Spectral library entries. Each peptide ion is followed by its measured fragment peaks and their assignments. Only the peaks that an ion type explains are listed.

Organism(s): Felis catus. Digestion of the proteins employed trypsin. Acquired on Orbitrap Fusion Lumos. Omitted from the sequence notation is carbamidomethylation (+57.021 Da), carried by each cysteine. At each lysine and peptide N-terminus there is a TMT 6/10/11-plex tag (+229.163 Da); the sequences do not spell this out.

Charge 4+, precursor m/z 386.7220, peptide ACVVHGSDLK
x=110.0711 y=100 = imm H / x=133.0428 y=12 = imm C(cam) / x=230.1700 y=49 = tag ion
x=273.2123 y=8 = a1 / x=301.2070 y=20 = b1 / x=376.2754 y=40 = y1
x=433.2426 y=12 = a2 / x=443.2525 y=12 = y6++ / x=461.2373 y=56 = b2
x=489.3585 y=17 = y2 / x=532.3107 y=19 = a3 / x=560.3055 y=28 = b3
x=604.3854 y=6 = y3 / x=659.3735 y=10 = b4 / x=730.4279 y=14 = y5-H2O
x=748.4378 y=10 = y5
Estimated confidence: 99%

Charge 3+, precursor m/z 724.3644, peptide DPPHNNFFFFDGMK
x=110.0711 y=24 = imm H / x=120.0806 y=24 = imm F / x=229.0928 y=8 = internal NN
x=230.1702 y=49 = tag ion / x=338.6845 y=31 = b4++ / x=345.1974 y=100 = b1
x=376.1596 y=8 = internal NNF / x=376.2759 y=43 = y1 / x=395.7060 y=46 = b5++
x=442.2505 y=37 = b2 / x=446.2156 y=12 = internal PPHN / x=452.7276 y=80 = b6++
x=507.3168 y=10 = y2 / x=517.7489 y=15 = b7-NH3++ / x=526.2623 y=52 = b7++
x=539.3033 y=8 = b3 / x=560.2567 y=12 = internal PPHNN / x=564.3376 y=65 = y3
x=577.2847 y=11 = y12+++ / x=599.7966 y=23 = b8++ / x=648.3674 y=10 = a4
x=676.3610 y=20 = b4 / x=679.3641 y=43 = y4 / x=826.4317 y=50 = y5
x=904.4490 y=8 = b6 / x=973.5013 y=42 = y6 / x=1120.5697 y=20 = y7
Estimated confidence: 99%

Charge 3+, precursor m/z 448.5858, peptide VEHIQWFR
x=110.0710 y=80 = imm H / x=120.0806 y=23 = imm F / x=175.1186 y=22 = y1
x=230.1700 y=30 = tag ion / x=298.1740 y=16 = b3++ / x=305.1600 y=16 = y2-NH3
x=322.1866 y=12 = y2 / x=329.2374 y=19 = b1 / x=430.2867 y=14 = a2
x=458.2813 y=100 = b2 / x=508.2667 y=22 = y3 / x=567.3418 y=23 = a3
x=595.3403 y=40 = b3 / x=619.2995 y=13 = y4-NH3 / x=636.3243 y=39 = y4
x=749.4094 y=11 = y5
Estimated confidence: 99%

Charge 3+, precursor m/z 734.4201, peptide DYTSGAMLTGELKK
x=230.1700 y=100 = tag ion / x=345.1967 y=20 = b1 / x=376.2753 y=43 = y1
x=423.8136 y=17 = y3++ / x=508.2610 y=11 = b2 / x=516.8463 y=18 = y5++
x=567.3672 y=11 = y6++ / x=609.3083 y=9 = b3 / x=728.4168 y=19 = prec-H2O+++
x=753.3652 y=11 = b5 / x=796.9786 y=10 = y11++ / x=824.3995 y=32 = b6
x=929.0272 y=21 = y13++ / x=955.4373 y=28 = b7 / x=1032.6833 y=13 = y5
x=1068.5255 y=13 = b8 / x=1133.7299 y=19 = y6 / x=1246.8141 y=11 = y7
x=1355.6335 y=14 = b11
Estimated confidence: 99%

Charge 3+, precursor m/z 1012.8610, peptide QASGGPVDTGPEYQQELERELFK
x=136.0752 y=11 = imm Y / x=230.1698 y=100 = tag ion / x=312.1553 y=12 = internal PVD
x=330.2338 y=40 = a1 / x=358.2286 y=88 = b1 / x=376.2751 y=32 = y1
x=401.2700 y=13 = a2 / x=429.2654 y=38 = b2 / x=461.2892 y=19 = y5++
x=516.2983 y=24 = b3 / x=523.3444 y=28 = y2 / x=573.3190 y=17 = b4
x=630.3406 y=43 = b5 / x=636.4272 y=18 = y3 / x=765.4705 y=11 = y4
x=798.4700 y=20 = a7 / x=826.4637 y=18 = b7 / x=856.4631 y=18 = y11++
x=856.9650 y=33 = y11++ isotope / x=904.5500 y=11 = y5-NH3 / x=941.4872 y=60 = b8
x=969.5091 y=12 = y13++ / x=998.0228 y=12 = y14++ / x=1007.1872 y=26 = prec-NH3+++
x=1007.5203 y=58 = prec-NH3+++ isotope / x=1048.5444 y=44 = y15++ / x=1049.0490 y=94 = y15++ isotope
x=1099.5577 y=21 = b10 / x=1106.0513 y=25 = y16++ / x=1331.6543 y=16 = y22-NH3++
Estimated confidence: 99%

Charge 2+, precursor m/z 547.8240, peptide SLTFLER
x=102.0548 y=11 = imm E / x=112.0869 y=5 = imm R-NH3 / x=120.0804 y=29 = imm F
x=158.0919 y=17 = y1-NH3 / x=175.1185 y=100 = y1 / x=230.1698 y=49 = tag ion
x=287.1353 y=10 = y2-NH3 / x=289.2071 y=10 = a1 / x=317.2014 y=14 = b1
x=400.2198 y=7 = y3-NH3 / x=402.2890 y=6 = a2 / x=430.2858 y=16 = b2
x=503.3362 y=8 = a3 / x=513.3229 y=12 = b3-H2O / x=531.3335 y=47 = b3
x=538.8190 y=21 = prec-H2O++ / x=564.3118 y=10 = y4 / x=650.4087 y=15 = a4
x=660.3882 y=12 = b4-H2O / x=665.3582 y=6 = y5 / x=678.4012 y=93 = b4
x=763.4943 y=7 = a5 / x=778.4419 y=12 = y6 / x=791.4835 y=55 = b5
x=892.5308 y=12 = a6 / x=920.5235 y=36 = b6
Estimated confidence: 99%